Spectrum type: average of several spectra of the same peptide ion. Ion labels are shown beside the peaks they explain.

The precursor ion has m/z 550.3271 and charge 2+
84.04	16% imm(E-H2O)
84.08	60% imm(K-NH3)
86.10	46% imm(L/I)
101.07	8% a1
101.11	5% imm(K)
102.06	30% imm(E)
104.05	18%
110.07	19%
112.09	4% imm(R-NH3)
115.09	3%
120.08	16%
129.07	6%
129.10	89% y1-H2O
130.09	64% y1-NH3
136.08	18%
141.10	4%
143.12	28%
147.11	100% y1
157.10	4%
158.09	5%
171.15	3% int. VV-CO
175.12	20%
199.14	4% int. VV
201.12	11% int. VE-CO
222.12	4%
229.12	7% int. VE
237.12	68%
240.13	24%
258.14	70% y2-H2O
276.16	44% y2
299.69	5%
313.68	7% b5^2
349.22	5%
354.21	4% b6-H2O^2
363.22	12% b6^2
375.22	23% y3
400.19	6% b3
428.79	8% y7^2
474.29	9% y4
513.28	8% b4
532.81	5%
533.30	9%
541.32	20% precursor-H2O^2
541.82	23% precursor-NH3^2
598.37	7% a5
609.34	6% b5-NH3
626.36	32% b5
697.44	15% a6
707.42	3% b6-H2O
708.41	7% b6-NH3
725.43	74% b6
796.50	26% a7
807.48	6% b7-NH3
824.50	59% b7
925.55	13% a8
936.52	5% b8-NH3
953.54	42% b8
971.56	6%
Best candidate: QDRLIVVEK
Certainty: firm, 99%
Chemical formula: C48H86N14O15 | Theoretical neutral mass: 1098.6397 Da | Explained intensity: 78% | Cleavages seen: 7 of 8 | Stretches of unproven order: Q1-D2

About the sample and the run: Biological source: Escherichia coli. Which fragmentation method? HCD.